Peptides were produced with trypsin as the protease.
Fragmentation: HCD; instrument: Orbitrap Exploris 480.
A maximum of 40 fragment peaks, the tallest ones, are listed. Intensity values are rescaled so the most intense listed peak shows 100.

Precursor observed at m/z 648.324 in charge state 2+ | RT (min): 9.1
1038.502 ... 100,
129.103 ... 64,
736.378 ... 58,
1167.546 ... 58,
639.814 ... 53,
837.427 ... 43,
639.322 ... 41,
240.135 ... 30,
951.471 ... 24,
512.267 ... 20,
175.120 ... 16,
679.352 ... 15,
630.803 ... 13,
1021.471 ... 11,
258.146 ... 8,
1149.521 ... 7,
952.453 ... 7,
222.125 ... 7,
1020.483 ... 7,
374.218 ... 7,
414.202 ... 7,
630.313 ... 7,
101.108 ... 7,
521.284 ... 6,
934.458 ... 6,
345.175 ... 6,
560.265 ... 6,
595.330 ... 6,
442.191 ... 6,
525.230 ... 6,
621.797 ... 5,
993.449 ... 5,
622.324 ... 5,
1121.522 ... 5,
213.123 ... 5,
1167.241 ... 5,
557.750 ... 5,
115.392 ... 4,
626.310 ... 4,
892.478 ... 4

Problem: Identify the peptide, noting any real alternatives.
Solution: {"KESNTGGTFAQR": "secure"}

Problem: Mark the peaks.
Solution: 175.120 is y(1); 374.218 is y(3); 521.284 is y(4); 622.324 is y(5); 679.352 is y(6); 736.378 is y(7); 837.427 is y(8); 951.471 is y(9); 1038.502 is y(10); 1167.546 is y(11); 258.146 is b(2); 345.175 is b(3); 560.265 is b(5); 1121.522 is b(11); 934.458 is y(9)-NH3; 1020.483 is y(10)-H2O; 1021.471 is y(10)-NH3; 1149.521 is y(11)-H2O; 240.135 is b(2)-H2O; 442.191 is b(4)-NH3; 101.108 is a(1); 639.322 is p-H2O++; 639.814 is p-NH3++

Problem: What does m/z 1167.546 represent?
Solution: The annotation at m/z 1167.546 is y(11), which stands for the last 11 residues (ESNTGGTFAQR), charge 1+.

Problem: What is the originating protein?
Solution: Aldehyde ferredoxin oxidoreductase (C3Y92_00790, A0A4V0YQC8, Solidesulfovibrio carbinolicus), residues 84 to 95.

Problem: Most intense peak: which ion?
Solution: The m/z 1038.502 peak is y(10), meaning the last 10 residues (SNTGGTFAQR), charge 1+.

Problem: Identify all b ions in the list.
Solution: b2, b3, b5 and b11.